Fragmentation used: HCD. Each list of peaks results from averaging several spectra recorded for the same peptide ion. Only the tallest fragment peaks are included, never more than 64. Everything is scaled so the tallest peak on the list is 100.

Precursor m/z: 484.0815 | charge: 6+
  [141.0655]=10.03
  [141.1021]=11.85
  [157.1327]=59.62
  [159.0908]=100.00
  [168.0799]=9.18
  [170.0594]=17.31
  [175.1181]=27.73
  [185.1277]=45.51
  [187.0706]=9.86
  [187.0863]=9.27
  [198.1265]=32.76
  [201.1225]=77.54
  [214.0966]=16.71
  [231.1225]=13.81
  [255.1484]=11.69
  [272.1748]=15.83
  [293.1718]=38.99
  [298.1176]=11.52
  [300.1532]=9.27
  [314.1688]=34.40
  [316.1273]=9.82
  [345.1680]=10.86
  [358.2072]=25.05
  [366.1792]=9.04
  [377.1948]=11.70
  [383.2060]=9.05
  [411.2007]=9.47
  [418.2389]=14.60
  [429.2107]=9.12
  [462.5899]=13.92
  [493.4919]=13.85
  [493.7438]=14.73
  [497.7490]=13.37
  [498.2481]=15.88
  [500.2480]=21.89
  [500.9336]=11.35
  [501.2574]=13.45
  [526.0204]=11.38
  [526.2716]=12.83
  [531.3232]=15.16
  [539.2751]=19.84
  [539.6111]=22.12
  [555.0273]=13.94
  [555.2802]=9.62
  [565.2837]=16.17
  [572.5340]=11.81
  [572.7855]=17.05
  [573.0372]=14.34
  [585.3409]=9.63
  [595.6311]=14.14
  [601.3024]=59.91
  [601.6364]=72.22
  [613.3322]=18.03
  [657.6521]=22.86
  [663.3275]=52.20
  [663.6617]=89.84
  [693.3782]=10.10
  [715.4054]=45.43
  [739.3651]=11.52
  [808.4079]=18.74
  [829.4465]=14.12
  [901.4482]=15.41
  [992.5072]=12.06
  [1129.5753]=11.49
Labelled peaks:
y1 175.1181
y3 418.2389
y4 531.3232
y6 715.4054
y6(2+) 358.2072
y7 829.4465
y8 992.5072
y9 1129.5753
y9(2+) 565.2837
y9(3+) 377.1948
y11(2+) 693.3782
y11(3+) 462.5899
y12(3+) 500.9336
y13(2+) 808.4079
y13(3+) 539.2751
y14(2+) 901.4482
y14(3+) 601.3024
y15(3+) 663.3275
y17(3+) 739.3651
b2 185.1277
b3 314.1688
b4 500.2480
b5 613.3322
a2 157.1327
a5 585.3409
int AD 187.0706
int SL 201.1225
int EW-H2O 298.1176
int LAD 300.1532
int EW 316.1273
int LEW-H2O 411.2007
int LEW 429.2107
imm. W 159.0908
b4 M+1 501.2574
y13(3+) M+1 539.6111
y14(3+) M+1 601.6364
y15(3+) M+1 663.6617
Rank 1: ALEWLADIWWDDKKHYNPSLKDR, probability 99%
PTMs: none; Molecular formula: C135H195N35O37; Matched intensity: 72%; Cleavages seen: 17 of 22; Residues the ladder does not order: A1-L2, D7-I8, P18-S19, K21-D22